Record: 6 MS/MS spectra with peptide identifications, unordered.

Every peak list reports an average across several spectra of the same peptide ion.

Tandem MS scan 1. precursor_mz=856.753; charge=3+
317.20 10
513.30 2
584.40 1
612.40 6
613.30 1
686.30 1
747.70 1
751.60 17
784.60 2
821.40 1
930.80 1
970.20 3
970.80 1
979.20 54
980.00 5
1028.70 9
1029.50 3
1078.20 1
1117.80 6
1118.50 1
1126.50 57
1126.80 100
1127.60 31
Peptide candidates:
1. C[Carbamidomethyl]GVPVVPGTPGPVEHYEEAEAFVK 0.90
Source protein: Pyruvate carboxylase (pyr1, Q9UUE1) | Residues: 160-183
Annotated peaks: [(317.20, "b3"), (513.30, "b5"), (612.40, "b6"), (613.30, "b6 isotope"), (751.60, "y21^3"), (970.20, "y18-H2O^2"), (979.20, "y18^2"), (1028.70, "y19^2"), (1117.80, "y21-H2O^2"), (1126.80, "y21^2")]

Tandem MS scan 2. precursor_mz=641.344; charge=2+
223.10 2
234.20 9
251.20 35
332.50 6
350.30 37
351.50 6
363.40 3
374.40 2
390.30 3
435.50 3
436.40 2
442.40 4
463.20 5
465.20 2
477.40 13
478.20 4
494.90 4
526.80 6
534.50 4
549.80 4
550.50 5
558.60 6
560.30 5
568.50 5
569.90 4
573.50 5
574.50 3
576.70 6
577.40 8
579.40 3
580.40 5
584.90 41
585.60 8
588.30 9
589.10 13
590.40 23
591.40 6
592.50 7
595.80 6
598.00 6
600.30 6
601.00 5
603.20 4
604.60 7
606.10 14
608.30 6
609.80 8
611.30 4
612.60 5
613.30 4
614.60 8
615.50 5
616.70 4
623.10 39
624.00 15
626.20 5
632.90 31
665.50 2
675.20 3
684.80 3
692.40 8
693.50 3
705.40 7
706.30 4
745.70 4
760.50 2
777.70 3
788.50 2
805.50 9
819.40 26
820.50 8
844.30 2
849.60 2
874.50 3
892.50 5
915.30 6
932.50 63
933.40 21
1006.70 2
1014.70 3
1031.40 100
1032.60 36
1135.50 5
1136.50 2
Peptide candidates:
1. IHVINDISNEK 0.99
Source protein: U3 small nucleolar RNA-associated protein 17 (utp17, O13878) | Residues: 248-258
Annotated peaks: [(234.20, "b2-NH3"), (251.20, "b2"), (350.30, "b3"), (390.30, "y3"), (477.40, "y4"), (478.20, "y4 isotope"), (560.30, "b5-NH3"), (577.40, "b5"), (584.90, "y10^2"), (590.40, "y5"), (591.40, "y5 isotope"), (692.40, "b6"), (693.50, "b6 isotope"), (705.40, "y6"), (706.30, "y6 isotope"), (788.50, "b7-NH3"), (805.50, "b7"), (819.40, "y7"), (820.50, "y7 isotope"), (874.50, "b8-H2O"), (892.50, "b8"), (932.50, "y8"), (933.40, "y8 isotope"), (1006.70, "b9"), (1031.40, "y9"), (1032.60, "y9 isotope")]

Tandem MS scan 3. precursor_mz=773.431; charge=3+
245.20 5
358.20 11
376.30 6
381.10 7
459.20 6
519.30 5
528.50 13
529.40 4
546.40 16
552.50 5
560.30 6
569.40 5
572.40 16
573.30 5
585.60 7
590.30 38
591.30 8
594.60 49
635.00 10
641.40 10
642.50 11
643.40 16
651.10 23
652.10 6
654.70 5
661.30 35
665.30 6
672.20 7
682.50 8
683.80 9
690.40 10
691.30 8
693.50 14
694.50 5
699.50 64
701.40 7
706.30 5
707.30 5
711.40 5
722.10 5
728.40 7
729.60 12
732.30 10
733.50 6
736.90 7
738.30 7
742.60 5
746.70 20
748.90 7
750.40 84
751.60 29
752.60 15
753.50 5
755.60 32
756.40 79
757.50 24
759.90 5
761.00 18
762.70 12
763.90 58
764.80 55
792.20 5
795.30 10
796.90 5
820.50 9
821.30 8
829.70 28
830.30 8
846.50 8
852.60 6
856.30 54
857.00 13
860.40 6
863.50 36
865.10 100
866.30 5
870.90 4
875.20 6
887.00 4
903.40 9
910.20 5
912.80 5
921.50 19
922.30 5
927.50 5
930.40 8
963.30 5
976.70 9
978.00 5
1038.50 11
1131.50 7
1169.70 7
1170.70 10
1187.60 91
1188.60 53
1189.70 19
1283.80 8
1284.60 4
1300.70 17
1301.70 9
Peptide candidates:
1. FLDTIAIFPLPNLLGFSNTPK 0.99
Source protein: Mitochondrial import inner membrane translocase subunit tim54 (tim54, O94624) | Residues: 234-254
Annotated peaks: [(358.20, "b3-H2O"), (590.30, "b5"), (591.30, "b5 isotope"), (594.60, "y11^2"), (643.40, "b6-H2O"), (651.10, "y12^2"), (661.30, "b6"), (690.40, "y13-H2O^2"), (699.50, "y13^2"), (728.40, "b13^2"), (732.30, "y7-H2O"), (750.40, "y7"), (751.60, "y7 isotope"), (756.40, "b7-H2O"), (757.50, "b7-H2O isotope"), (820.50, "y15-H2O^2"), (829.70, "y15^2"), (863.50, "y8"), (865.10, "y16^2"), (887.00, "b16^2"), (903.40, "b8-H2O"), (921.50, "b8 or y17^2"), (1038.50, "b19^2"), (1187.60, "y11"), (1188.60, "y11 isotope"), (1300.70, "y12"), (1301.70, "y12 isotope")]

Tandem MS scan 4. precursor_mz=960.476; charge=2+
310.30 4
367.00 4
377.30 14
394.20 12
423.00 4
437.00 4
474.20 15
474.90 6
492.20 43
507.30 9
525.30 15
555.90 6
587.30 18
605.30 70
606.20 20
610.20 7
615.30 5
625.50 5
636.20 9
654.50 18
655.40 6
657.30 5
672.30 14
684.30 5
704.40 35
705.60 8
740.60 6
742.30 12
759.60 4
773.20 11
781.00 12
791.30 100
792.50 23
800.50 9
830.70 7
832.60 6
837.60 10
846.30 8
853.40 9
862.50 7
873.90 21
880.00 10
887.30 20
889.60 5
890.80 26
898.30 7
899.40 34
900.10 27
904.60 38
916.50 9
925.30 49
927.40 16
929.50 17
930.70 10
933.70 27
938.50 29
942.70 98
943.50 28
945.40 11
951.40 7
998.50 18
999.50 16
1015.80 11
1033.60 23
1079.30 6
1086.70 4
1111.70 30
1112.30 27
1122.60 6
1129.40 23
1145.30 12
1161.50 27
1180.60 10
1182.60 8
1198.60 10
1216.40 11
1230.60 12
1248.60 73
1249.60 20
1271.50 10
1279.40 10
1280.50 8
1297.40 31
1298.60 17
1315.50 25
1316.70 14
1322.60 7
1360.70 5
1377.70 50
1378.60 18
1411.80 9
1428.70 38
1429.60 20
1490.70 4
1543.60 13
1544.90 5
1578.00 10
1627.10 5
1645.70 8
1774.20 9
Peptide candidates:
1. EVNSLESQELSVLDTEK 0.99
Source protein: Structural maintenance of chromosomes protein 6 (smc6, P53692) | Residues: 770-786
Annotated peaks: [(377.30, "y3"), (474.20, "y4-H2O"), (492.20, "y4"), (525.30, "b5-H2O"), (587.30, "y5-H2O"), (605.30, "y5"), (606.20, "y5 isotope"), (672.30, "b6"), (704.40, "y6"), (705.60, "y6 isotope"), (742.30, "b7-NH3"), (791.30, "y7"), (846.30, "y15^2"), (887.30, "b8"), (904.60, "y8"), (951.40, "precursor-H2O^2"), (998.50, "b9-H2O"), (1033.60, "y9"), (1129.40, "b10"), (1161.50, "y10"), (1198.60, "b11-H2O"), (1216.40, "b11"), (1230.60, "y11-H2O"), (1248.60, "y11"), (1249.60, "y11 isotope"), (1315.50, "b12"), (1316.70, "b12 isotope"), (1360.70, "y12-NH3"), (1377.70, "y12"), (1378.60, "y12 isotope"), (1411.80, "b13-NH3"), (1428.70, "b13"), (1429.60, "b13 isotope"), (1490.70, "y13"), (1543.60, "b14"), (1578.00, "y14")]

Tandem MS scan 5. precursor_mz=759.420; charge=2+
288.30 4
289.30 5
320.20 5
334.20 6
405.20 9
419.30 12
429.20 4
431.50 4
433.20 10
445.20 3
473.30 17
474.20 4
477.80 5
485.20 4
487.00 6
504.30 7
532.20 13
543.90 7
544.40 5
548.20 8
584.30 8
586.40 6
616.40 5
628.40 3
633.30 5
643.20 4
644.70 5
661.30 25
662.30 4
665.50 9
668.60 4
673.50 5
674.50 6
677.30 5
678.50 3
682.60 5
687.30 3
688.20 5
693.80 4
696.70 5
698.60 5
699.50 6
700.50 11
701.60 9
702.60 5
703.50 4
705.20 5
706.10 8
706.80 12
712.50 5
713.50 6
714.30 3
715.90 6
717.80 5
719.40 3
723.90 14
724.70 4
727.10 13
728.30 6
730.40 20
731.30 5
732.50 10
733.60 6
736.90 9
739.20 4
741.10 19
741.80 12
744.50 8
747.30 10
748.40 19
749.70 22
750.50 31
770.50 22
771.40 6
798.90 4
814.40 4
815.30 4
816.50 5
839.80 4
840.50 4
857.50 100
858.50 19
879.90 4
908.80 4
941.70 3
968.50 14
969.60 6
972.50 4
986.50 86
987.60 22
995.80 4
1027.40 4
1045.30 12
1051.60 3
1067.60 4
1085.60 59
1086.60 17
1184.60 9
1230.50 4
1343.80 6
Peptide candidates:
1. IGYVVESPSLGQLR 0.99
Source protein: 2,5-diamino-6-ribosylamino-4(3H)-pyrimidinone 5'-phosphate reductase (SPBC21C3.10c, Q9P7L3) | Residues: 29-42
Annotated peaks: [(288.30, "y2"), (334.20, "b3"), (405.20, "a4"), (433.20, "b4"), (473.30, "y4"), (474.20, "y4 isotope"), (504.30, "a5"), (532.20, "b5"), (586.40, "y5"), (633.30, "a6"), (661.30, "b6"), (662.30, "b6 isotope"), (665.50, "y12-H2O^2"), (673.50, "y6"), (730.40, "b7-H2O"), (731.30, "b7-H2O isotope"), (748.40, "b7"), (750.50, "precursor-H2O^2"), (770.50, "y7"), (771.40, "y7 isotope"), (840.50, "y8-NH3"), (857.50, "y8"), (858.50, "y8 isotope"), (968.50, "y9-H2O"), (969.60, "y9-H2O isotope"), (986.50, "y9"), (987.60, "y9 isotope"), (1067.60, "y10-H2O"), (1085.60, "y10"), (1086.60, "y10 isotope"), (1184.60, "y11"), (1343.80, "b13")]

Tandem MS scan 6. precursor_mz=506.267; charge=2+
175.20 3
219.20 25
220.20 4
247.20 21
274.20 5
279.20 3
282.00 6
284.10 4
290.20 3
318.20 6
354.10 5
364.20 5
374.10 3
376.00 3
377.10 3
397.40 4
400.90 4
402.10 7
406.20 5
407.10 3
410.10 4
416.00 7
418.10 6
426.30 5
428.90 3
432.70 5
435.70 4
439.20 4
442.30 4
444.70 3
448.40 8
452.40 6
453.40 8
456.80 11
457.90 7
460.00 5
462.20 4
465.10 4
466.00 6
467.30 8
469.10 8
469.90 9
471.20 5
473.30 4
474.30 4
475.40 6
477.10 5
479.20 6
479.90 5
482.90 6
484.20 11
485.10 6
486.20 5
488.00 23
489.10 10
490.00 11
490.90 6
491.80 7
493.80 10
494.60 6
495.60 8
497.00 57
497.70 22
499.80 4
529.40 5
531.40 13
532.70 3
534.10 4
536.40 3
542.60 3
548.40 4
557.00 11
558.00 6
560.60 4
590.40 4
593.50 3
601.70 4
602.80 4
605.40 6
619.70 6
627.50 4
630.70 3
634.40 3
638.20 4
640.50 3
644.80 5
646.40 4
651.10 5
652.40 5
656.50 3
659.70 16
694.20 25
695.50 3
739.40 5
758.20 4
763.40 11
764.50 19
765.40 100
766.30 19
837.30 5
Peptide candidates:
1. FVAYEQVR 0.99
Source protein: Uncharacterized mitochondrial carrier C17H9.08 (SPAC17H9.08, O13805) | Residues: 97-104
Annotated peaks: [(175.20, "y1"), (219.20, "a2"), (247.20, "b2"), (274.20, "y2"), (290.20, "a3"), (318.20, "b3"), (497.00, "precursor-H2O^2"), (531.40, "y4"), (694.20, "y5"), (765.40, "y6"), (766.30, "y6 isotope")]

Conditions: The sample was sourced from Schizosaccharomyces pombe. Fragmented using CID. The fragment scans are low resolution (about ±0.5 m/z).